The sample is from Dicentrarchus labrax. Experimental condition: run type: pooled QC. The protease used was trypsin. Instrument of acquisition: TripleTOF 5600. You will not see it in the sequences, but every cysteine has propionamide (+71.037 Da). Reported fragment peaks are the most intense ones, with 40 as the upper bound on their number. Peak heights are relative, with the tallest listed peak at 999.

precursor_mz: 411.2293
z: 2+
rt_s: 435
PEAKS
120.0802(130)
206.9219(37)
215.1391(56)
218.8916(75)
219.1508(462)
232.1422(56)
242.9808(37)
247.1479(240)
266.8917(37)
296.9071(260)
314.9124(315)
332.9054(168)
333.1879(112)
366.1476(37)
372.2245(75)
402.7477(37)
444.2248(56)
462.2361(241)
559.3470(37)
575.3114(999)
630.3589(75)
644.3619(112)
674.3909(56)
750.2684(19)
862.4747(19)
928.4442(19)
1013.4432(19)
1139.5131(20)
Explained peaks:
| m/z | ion |
|---|---|
| 232.1422 | y2 +GR |
| 333.1879 | y3 +T |
| 462.2361 | y4 +E |
| 575.3114 | y5 +I |
| 674.3909 | y6 +V |
| 247.1479 | b2 +FV |
| 444.2248 | y4-H2O |
| 219.1508 | a2 |
| 120.0802 | imm F |
Best candidate: FVIETGR
Probability: 99%
PTMs: none
Formula: C37H60N10O11
Intensity explained: 62%
Cleavages seen: 5 of 6
Protein: Fructose-1,6-bisphosphatase isozyme 2 (A0A8C4I3W4)
Position in protein: 17-23
Order not fixed by the main ion series: G6-R7